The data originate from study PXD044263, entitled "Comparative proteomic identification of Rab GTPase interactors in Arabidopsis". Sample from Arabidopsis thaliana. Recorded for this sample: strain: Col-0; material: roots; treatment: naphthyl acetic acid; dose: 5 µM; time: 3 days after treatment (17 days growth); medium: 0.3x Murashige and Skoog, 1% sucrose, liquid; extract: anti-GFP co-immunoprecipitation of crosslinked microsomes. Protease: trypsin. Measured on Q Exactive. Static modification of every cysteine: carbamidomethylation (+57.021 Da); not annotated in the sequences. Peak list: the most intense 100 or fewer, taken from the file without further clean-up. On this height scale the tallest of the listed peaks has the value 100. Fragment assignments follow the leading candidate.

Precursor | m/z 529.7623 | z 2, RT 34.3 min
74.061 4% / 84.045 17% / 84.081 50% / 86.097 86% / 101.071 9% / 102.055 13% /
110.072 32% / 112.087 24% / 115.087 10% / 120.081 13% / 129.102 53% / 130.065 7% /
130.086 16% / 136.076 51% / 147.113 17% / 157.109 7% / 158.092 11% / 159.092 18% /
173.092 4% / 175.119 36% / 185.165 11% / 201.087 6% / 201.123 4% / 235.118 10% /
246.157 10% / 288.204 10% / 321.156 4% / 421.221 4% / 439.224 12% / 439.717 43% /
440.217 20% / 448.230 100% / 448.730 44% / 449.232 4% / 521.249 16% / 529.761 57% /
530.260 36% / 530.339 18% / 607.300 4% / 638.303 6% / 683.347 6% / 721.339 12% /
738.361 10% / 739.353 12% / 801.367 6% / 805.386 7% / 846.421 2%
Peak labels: 529.76 is precursor 2+; 136.08 is Imm-Y; 530.26 is precursor 2+ isotope; 112.09 is Imm-R-NH3; 159.09 is Imm-W; 521.25 is precursor-NH3 2+; 721.34 is b5; 439.22 is b6 2+; 801.37 is y5; 638.30 is y4; 421.22 is b3; 321.16 is y2-NH3; 74.06 is Imm-T; 607.30 is b4
Possible sequences:
- RTYWNRY - confident
PTMs: none
Theoretical neutral mass: 1057.5094 Da
Precursor mass error: +0.6 ppm
Cleavages seen: 5 of 6
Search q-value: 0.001
Order not shown by the fragments: R1-T2